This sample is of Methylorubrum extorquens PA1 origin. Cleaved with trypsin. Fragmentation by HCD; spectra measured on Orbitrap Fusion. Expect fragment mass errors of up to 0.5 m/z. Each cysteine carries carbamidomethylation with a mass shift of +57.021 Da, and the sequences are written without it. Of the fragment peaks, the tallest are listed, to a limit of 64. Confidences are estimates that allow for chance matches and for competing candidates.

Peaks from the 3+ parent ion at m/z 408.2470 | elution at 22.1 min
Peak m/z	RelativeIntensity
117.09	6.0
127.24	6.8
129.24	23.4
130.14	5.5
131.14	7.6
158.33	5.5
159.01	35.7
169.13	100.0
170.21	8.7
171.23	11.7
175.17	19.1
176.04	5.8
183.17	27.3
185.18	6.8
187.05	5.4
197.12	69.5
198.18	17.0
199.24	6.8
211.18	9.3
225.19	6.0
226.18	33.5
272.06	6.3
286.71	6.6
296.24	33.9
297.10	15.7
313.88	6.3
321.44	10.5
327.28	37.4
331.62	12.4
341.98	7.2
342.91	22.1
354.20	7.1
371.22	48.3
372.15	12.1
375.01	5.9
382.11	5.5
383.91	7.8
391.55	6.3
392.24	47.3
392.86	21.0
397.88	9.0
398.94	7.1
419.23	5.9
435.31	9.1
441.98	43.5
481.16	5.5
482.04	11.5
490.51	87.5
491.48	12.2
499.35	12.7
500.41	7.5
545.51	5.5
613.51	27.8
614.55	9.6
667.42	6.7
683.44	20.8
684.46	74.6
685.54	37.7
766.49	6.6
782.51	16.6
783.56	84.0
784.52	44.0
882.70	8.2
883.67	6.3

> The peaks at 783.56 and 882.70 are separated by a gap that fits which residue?
A gap of 99.14 fits valine (V), residue mass 99.07.

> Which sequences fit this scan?
1) GSVPVVANKPVR, probability 99%

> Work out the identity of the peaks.
117.09 is a2 | 171.23 is b4(2+) | 175.17 is y1 | 226.18 is b3-H2O | 327.28 is y9(3+) | 342.91 is y6(2+) | 371.22 is y3 | 372.15 is y3 isotope | 392.24 is y7(2+) | 441.98 is y8(2+) | 490.51 is y9(2+) | 499.35 is y4 | 613.51 is y5 | 614.55 is y5 isotope | 667.42 is y6-NH3 | 684.46 is y6 | 685.54 is y6 isotope | 766.49 is y7-NH3 | 783.56 is y7 | 784.52 is y7 isotope | 882.70 is y8

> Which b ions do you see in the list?
b4.